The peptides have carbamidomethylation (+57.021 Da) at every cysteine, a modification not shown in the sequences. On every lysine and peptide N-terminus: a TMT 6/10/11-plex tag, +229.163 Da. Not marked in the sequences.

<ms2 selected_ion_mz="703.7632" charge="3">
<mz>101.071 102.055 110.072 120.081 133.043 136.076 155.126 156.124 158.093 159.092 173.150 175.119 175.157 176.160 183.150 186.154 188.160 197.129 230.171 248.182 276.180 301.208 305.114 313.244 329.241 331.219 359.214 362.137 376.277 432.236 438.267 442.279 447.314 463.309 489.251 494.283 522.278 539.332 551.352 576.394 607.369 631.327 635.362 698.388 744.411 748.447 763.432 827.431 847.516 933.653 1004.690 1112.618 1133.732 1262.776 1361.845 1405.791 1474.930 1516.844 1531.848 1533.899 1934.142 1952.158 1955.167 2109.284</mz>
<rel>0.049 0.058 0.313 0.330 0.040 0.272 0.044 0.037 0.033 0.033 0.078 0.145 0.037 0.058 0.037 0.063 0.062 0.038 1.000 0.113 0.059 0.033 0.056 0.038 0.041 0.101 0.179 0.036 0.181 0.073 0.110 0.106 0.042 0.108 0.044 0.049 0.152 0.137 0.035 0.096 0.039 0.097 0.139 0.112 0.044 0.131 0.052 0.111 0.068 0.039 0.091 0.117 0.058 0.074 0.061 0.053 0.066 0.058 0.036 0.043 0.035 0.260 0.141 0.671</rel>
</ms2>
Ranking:
* EYILVEEAKLSK - 99%
Elemental formula: C89[13C]12H168N17[15N]3O27 | Error: -1.1 ppm | Explained intensity: 52% | Backbone bonds with an ion: 11 of 11 | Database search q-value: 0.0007 | Species: Homo sapiens | Order not shown by the fragments: none
Ions assigned: 376.277 = y1, 463.309 = y2, 576.394 = y3, 933.653 = y4, 1004.690 = y5, 1133.732 = y6, 1262.776 = y7, 1361.845 = y8, 1474.930 = y9, 359.214 = b1, 522.278 = b2, 635.362 = b3, 748.447 = b4, 847.516 = b5, 1533.899 = b9, 331.219 = a1, 494.283 = a2, 607.369 = a3, 2109.284 = precursor, 102.055 = imm(E), 136.076 = imm(Y), 230.171 = tag ion

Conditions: Derived from Homo sapiens. Recorded for this sample: strain: iPSC line with NKX2-1 GFP and SFTPC tdTomato reporters; material: iPSC-derived alveolar epithelial type 2 cells; genotype: doxycycline-inducible KRAS G12D in AAVS1; extract: whole proteome; tmt mix: doxycycline vs vehicle. Proteins were digested with trypsin. Instrument = Q Exactive HF-X. Fragment peaks have been charge-reduced to 1+ wherever their charge could be determined.